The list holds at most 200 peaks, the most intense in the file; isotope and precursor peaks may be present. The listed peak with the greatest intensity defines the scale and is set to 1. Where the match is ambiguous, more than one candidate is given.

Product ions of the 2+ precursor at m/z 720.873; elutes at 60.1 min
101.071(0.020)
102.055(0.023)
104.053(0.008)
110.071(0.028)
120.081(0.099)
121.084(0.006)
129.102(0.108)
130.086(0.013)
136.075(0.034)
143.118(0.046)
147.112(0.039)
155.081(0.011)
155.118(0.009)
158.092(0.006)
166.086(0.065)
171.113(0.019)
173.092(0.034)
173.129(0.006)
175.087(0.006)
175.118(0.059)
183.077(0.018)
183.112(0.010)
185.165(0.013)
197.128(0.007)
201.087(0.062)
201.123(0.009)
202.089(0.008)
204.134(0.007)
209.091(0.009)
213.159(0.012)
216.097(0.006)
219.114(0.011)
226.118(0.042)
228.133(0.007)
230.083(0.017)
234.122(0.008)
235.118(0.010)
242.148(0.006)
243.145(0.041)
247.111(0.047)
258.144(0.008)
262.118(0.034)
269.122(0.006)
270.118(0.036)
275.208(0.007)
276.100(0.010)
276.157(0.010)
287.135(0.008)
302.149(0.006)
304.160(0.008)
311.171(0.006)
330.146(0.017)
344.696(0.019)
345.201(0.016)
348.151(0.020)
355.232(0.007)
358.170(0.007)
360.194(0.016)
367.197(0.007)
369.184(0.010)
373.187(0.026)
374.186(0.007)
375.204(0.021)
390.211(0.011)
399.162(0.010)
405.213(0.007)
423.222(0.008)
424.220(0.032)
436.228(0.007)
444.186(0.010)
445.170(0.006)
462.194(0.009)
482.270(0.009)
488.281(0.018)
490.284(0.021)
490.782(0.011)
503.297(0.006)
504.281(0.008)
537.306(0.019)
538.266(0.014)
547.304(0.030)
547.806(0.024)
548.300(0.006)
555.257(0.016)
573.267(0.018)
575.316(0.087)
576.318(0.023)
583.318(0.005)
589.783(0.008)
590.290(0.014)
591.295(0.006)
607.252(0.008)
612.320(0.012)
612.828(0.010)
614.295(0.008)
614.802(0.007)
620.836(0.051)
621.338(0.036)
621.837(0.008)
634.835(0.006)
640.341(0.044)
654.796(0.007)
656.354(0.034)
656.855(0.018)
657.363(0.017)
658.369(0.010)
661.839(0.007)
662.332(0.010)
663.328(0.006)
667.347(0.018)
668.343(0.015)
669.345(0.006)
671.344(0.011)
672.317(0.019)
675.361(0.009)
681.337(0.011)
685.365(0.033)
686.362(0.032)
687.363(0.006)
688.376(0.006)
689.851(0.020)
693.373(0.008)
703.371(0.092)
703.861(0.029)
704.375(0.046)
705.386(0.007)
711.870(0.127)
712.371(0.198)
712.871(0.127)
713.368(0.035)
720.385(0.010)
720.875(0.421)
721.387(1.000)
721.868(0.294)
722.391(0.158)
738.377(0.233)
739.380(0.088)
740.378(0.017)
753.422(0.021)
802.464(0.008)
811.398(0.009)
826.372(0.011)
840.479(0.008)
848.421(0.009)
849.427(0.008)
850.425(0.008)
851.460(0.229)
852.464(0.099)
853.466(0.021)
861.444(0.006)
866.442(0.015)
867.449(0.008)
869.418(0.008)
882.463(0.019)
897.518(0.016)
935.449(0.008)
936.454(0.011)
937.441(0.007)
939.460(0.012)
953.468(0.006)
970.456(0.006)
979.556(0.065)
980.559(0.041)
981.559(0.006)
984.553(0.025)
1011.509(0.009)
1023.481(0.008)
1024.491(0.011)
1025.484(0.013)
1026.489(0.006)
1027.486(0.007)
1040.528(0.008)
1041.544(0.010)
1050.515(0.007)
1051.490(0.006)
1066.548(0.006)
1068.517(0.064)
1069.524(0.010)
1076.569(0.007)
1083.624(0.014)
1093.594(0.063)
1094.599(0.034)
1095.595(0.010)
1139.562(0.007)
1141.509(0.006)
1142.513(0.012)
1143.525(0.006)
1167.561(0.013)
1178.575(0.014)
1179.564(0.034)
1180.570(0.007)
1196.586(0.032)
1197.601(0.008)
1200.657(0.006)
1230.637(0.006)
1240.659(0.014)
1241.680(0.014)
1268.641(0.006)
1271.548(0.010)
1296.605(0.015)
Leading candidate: EAFNKLYSIAER
ID confidence: 99%
Next best: -
Mods: none
Intensity explained: 49%
Cleavages seen: 11 of 11
Fragment ions: a1+ (102.055), immonium F (120.081), immonium F isotope (121.084), immonium Y (136.075), y1-NH3+ (158.092), a2+ (173.092), SI-CO internal (173.129), y1+ (175.118), b2-H2O+ (183.077), SI-H2O internal (183.112), b2+ (201.087), SI internal (201.123), b2+ isotope (202.089), AF internal (219.114), FN-CO internal (234.122), NK internal (243.145), FN internal (262.118), y2-NH3+ (287.135), y2+ (304.160), b3-H2O+ (330.146), b3+ (348.151), y3-NH3+ (358.170), y3+ (375.204), FNK internal (390.211), b4-H2O+ (444.186), b4-NH3+ (445.170), b4+ (462.194), y4+ (488.281), y8++ (490.284), y8++ isotope (490.782), FNKL internal (503.297), y9++ (547.304), y9++ isotope (547.806), b5-NH3+ (573.267), y5+ (575.316), y5+ isotope (576.318), b5+ (590.290), b5+ isotope (591.295), y10-NH3++ (612.320), y10-NH3++ isotope (612.828), y10++ (620.836), y10++ isotope (621.338), y10++ 2nd isotope (621.837), y11++ (656.354), y11++ isotope (656.855), y11++ 2nd isotope (657.363), b6-H2O+ (685.365), b6+ (703.371), b6+ isotope (704.375), precursor-H2O++ (711.870), precursor-NH3++ (712.371), precursor-NH3++ isotope (712.871), precursor-NH3++ 2nd isotope (713.368), precursor++ (720.875), y6+ (738.377), y6+ isotope (739.380), y6+ 2nd isotope (740.378), b7-H2O+ (848.421), b7-H2O+ isotope (849.427), b7-H2O+ 2nd isotope (850.425), y7+ (851.460), y7+ isotope (852.464), y7+ 2nd isotope (853.466), b7+ (866.442), b7+ isotope (867.449), b8-H2O+ (935.449), b8-NH3+ (936.454), b8+ (953.468), y8+ (979.556), y8+ isotope (980.559), y8+ 2nd isotope (981.559), b9+ (1066.548), y9-NH3+ (1076.569), y9+ (1093.594), y9+ isotope (1094.599), y9+ 2nd isotope (1095.595), y10+ (1240.659)
Likely interfering peptide: VM(+15.99)QGEEIGTLVHN [z=2] - b2+ (247.111), y2+ (270.118), y3+ (369.184), y4+ (482.270), y5+ (583.318), y6+ (640.341), y7+ (753.422), y8+ (882.463), y9+ (1011.509), y11+ (1196.586)

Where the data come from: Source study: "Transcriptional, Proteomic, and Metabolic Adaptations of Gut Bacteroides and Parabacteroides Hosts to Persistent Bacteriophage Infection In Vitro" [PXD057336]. Digestion: trypsin. Instrument: Orbitrap Exploris 480, HCD.